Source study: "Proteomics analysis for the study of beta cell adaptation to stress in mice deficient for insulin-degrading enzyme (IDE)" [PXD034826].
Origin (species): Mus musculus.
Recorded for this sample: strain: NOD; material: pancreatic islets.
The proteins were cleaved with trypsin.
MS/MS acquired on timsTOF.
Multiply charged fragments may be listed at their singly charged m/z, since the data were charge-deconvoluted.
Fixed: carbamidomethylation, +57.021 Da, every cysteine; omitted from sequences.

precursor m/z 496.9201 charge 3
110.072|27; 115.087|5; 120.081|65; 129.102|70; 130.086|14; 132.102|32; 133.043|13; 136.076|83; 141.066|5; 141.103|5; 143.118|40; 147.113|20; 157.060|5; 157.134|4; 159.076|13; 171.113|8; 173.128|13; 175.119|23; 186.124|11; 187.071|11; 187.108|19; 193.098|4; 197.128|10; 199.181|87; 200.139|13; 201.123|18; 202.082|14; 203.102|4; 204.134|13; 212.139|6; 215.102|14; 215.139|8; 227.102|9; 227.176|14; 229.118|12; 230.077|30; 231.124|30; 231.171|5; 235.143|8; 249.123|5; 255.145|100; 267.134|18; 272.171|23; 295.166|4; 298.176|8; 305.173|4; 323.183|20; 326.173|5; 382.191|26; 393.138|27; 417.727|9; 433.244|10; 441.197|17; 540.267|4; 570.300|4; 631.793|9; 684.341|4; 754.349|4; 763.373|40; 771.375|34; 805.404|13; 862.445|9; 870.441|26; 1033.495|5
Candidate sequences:
1. LINDYVSNHTQGK (0.99)
Modified residues: none
Elemental formula: C64H101N19O22
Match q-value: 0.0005
Stretches of unproven order: N3-D4, T10-Q11
Labelled peaks:
Imm-H: 110.072
y1-H2O: 129.102
y1-NH3: 130.086
Imm-Y: 136.076
y1: 147.113
y2-H2O: 186.124
y2-NH3: 187.108
a2: 199.181
y2: 204.134
b2: 227.176
internal NDY: 393.138
y4: 433.244
y5: 570.300
y11++: 631.793
y6: 684.341
y7-NH3: 754.349
y7: 771.375
b7: 805.404
y8: 870.441
y9: 1033.495